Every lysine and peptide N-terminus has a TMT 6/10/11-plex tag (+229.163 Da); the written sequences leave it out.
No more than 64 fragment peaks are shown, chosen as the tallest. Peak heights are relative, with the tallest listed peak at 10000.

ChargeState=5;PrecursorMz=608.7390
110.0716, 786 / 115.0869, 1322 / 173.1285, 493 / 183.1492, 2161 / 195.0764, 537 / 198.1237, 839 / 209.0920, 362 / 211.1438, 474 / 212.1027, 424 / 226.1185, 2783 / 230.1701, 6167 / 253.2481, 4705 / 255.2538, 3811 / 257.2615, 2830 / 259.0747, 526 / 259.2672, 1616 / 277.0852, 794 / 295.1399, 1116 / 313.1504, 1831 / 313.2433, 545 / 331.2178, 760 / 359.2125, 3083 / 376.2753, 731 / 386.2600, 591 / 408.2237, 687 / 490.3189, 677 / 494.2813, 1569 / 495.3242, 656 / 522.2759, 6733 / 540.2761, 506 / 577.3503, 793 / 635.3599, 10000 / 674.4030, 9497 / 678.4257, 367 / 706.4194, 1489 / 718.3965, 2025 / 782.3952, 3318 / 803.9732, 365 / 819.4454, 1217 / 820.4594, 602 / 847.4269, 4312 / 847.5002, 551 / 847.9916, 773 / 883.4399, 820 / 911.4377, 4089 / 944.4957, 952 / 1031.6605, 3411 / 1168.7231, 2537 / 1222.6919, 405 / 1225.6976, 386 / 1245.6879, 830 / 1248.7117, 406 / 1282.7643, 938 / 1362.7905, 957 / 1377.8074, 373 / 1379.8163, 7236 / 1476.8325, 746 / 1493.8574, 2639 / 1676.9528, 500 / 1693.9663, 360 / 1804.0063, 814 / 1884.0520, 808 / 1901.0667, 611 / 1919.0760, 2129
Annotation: 376.2753 is y1 +K, 490.3189 is y2 +N, 577.3503 is y3 +S, 674.4030 is y4 +P, 1031.6605 is y5 +K, 1168.7231 is y6 +H, 1282.7643 is y7 +N, 1379.8163 is y8 +P, 1493.8574 is y9 +N, 803.9732 is y10++ +I, 1693.9663 is y11 +S, 1919.0760 is y13 +PQ, 359.2125 is b1 +E, 522.2759 is b2 +Y, 635.3599 is b3 +L, 782.3952 is b4 +M[Oxidation], 911.4377 is b5 +E, 1362.7905 is y8-NH3, 1476.8325 is y9-NH3, 1676.9528 is y11-NH3, 1804.0063 is y12-H2O, 1901.0667 is y13-H2O, 718.3965 is b4-CH4SO, 944.4957 is b6-CH4SO, 331.2178 is a1, 494.2813 is a2, 883.4399 is a5, 183.1492 is internal-PL-CO, 198.1237 is internal-PQ-CO, 211.1438 is internal-PL, 212.1027 is internal-NP, 226.1185 is internal-PQ, 259.0747 is internal-M[Oxidation]E-H2O, 277.0852 is internal-M[Oxidation]E, 295.1399 is internal-PQS-H2O, 313.1504 is internal-PQS, 495.3242 is internal-HK, 540.2761 is internal-PQSIN, 706.4194 is internal-PNHK, 110.0716 is immonium H, 230.1701 is cleaved tag
Likeliest peptide: EYLM[Oxidation]EPLPQSINPNHKPSNK (confidence 99%)
Mass error: +3.9 ppm | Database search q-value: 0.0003 | Organism: Pisum sativum | Precursor neutral mass: 3038.659 Da

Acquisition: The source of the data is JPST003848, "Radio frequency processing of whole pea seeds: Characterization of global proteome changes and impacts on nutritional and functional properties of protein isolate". The sample comes from Lathyrus oleraceus subsp. oleraceus. Sample details: material: seed protein isolate. The digesting enzyme was trypsin. MS used: Q Exactive.